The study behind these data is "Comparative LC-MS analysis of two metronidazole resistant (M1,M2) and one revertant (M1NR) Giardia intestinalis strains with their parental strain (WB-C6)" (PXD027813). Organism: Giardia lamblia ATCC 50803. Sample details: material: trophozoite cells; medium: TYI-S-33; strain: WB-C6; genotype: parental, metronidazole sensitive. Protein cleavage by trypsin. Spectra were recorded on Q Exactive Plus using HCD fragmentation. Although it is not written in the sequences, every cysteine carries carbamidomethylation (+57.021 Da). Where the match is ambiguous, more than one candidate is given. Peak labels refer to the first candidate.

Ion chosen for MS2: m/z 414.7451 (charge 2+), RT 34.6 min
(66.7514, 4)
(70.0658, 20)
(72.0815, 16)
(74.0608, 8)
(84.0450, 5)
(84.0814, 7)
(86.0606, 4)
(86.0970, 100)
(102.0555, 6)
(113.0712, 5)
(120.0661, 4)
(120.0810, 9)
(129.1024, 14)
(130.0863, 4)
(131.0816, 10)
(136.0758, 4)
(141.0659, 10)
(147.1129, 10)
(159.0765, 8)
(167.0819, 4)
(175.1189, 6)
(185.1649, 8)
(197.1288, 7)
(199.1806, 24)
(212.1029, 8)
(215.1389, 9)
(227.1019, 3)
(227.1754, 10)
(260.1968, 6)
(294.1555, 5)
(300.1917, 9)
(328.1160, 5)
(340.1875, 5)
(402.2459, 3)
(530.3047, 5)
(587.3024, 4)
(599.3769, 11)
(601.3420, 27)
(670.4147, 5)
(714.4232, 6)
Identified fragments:
70.07	immonium P
74.06	immonium T
84.05	immonium E-H2O
84.08	immonium K-NH3
86.10	immonium L/I
102.06	immonium E
129.10	y1-H2O
130.09	y1-NH3
131.08	a2
141.07	b2-H2O
147.11	y1
159.08	b2
212.10	b3-H2O
227.10	internal-PE
260.20	y2
300.19	y5²⁺
340.19	internal-PEL
599.38	y5
670.41	y6
Leading candidate: GTAPELLK
Match confidence: 98%
Error: +0.5 ppm | Intensity explained: 60% | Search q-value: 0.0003 | Protein: Glucose-6-phosphate isomerase (GL50803_009115, E2RTY6) | Protein positions: 508-515 | Residues whose order the peaks leave open: G1-T2, P4-L6
Likely interfering peptide: ILAQLNR [z=2] - y1 175.12, b2 227.18, y3 402.25, y4 530.30, y5 601.34, y6 714.42